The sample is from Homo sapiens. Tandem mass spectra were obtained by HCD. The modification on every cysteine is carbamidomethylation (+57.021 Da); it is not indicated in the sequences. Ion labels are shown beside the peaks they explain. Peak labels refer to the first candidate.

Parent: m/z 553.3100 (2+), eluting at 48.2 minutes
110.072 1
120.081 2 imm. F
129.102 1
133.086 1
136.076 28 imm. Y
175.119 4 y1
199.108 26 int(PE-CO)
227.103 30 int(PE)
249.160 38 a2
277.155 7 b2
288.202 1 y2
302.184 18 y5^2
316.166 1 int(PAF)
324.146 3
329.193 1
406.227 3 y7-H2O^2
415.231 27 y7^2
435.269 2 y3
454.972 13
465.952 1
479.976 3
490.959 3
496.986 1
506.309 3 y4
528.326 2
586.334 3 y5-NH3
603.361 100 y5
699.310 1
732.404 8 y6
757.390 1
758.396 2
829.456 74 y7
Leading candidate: LYPEPAFLR
Certainty: 0.90
Modified residues: none
Elemental formula: C54H80N12O13
Calculated monoisotopic mass: 1104.5968 Da
Bonds covered: 7 of 8
Protein: Putative uncharacterized protein LINC02875 (LINC02875, Q86X59)